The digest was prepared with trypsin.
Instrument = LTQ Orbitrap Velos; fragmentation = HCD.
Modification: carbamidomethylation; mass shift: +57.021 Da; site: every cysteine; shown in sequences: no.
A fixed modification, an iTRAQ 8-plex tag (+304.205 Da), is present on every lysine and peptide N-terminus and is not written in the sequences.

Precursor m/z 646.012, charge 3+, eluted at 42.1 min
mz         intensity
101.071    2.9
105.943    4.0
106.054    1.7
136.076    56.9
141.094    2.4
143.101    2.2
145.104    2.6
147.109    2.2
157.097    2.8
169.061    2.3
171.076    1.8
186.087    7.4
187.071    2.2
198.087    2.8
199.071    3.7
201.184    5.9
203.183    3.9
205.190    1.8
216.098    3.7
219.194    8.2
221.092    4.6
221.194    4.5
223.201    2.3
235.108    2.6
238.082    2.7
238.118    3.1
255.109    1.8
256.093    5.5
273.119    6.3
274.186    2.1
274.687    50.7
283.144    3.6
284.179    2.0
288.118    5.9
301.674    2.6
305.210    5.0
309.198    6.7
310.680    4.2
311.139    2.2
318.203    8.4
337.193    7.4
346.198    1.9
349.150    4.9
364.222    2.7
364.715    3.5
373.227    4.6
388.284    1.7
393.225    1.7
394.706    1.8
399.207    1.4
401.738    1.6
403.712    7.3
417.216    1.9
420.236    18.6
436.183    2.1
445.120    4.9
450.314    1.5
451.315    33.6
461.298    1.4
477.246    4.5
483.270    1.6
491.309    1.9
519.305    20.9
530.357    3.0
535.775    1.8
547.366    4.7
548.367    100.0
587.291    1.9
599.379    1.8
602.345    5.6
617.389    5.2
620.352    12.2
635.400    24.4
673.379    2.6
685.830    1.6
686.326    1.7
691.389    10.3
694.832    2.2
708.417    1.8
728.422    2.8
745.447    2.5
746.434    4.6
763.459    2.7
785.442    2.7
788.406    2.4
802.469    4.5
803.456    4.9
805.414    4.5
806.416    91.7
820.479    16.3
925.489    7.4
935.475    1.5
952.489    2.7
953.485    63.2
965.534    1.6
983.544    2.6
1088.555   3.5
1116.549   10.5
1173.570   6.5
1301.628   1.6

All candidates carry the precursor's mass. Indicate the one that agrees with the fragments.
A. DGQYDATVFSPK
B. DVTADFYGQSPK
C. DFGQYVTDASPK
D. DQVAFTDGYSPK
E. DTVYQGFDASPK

Candidate B, DVTADFYGQSPK. Series b and y, matched ions: 8 for A, 17 for B, 7 for C, 7 for D and 8 for E.

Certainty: 0.99
Explained peaks: 101.071 [Q immonium]; 136.076 [Y immonium]; 186.087 [int. GQ]; 187.071 [int. AD]; 198.087 [int. QS-H2O]; 216.098 [int. QS]; 221.092 [int. YG]; 255.109 [int. GQS-H2O]; 273.119 [int. GQS]; 274.687 [y2++]; 283.144 [int. FY-CO]; 288.118 [int. TAD]; 305.210 [whole tag]; 309.198 [y3-H2O++]; 311.139 [int. FY]; 318.203 [y3++]; 349.150 [int. YGQ]; 373.227 [y4-H2O++]; 401.738 [y5-H2O++]; 420.236 [b1]; 436.183 [int. YGQS]; 451.315 [y1]; 483.270 [y6-H2O++]; 491.309 [a2]; 519.305 [b2]; 530.357 [y2-H2O]; 548.367 [y2]; 602.345 [b3-H2O]; 617.389 [y3-H2O]; 620.352 [b3]; 635.400 [y3]; 673.379 [b4-H2O]; 691.389 [b4]; 745.447 [y4-H2O]; 746.434 [y4-NH3]; 763.459 [y4]; 788.406 [b5-H2O]; 802.469 [y5-H2O]; 803.456 [y5-NH3]; 806.416 [b5]; 820.479 [y5]; 925.489 [a6]; 935.475 [b6-H2O]; 953.485 [b6]; 965.534 [y6-H2O]; 983.544 [y6]; 1088.555 [a7]; 1116.549 [b7]; 1173.570 [b8]; 1301.628 [b9]